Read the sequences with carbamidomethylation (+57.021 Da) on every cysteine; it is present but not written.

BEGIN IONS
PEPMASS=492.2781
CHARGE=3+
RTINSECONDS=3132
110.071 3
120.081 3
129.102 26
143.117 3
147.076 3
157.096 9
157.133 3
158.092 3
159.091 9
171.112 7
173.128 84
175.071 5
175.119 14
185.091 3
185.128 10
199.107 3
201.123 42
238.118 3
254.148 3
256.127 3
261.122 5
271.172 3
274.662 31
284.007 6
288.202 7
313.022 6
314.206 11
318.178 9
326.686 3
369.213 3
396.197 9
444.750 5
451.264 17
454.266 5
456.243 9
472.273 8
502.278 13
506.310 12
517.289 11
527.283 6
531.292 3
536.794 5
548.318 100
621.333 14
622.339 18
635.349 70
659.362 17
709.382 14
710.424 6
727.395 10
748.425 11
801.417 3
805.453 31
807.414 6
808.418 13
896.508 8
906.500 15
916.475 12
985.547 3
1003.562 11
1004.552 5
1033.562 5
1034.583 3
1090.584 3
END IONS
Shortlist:
1) SLLASPTGLSPYLR (99%)
Modifications: none; Molecular formula: C67H111N17O20; Calculated monoisotopic mass: 1473.8191 Da; Explained intensity: 72%; Bond coverage: 12 of 13
Peak labels: y4 (548.318), a2 (173.128), y5 (635.349), b2 (201.123), y7 (805.453), y4(2+) (274.662), y3 (451.264), y8 (906.500), y1 (175.119), b8-H2O (709.382), y9(2+) (502.278), y6 (748.425), b3 (314.206), LA internal (185.128), b8 (727.395), y5(2+) (318.178), PTGLS internal (456.243), SP-CO internal (157.096), b5 (472.273), y2 (288.202), GL internal (171.112), y10-H2O(2+) (536.794), b5-H2O (454.266), y8-H2O(2+) (444.750), PY internal (261.122), ASP internal (256.127), SP internal (185.091), LASP internal (369.213), y10 (1090.584), y4-NH3 (531.292), y9-H2O (985.547), PT internal (199.107), GL-CO internal (143.117), y1-NH3 (158.092), LA-CO internal (157.133), ASP-H2O internal (238.118), y2-NH3 (271.172)

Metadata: Organism(s): Homo sapiens. The fragments were produced by HCD.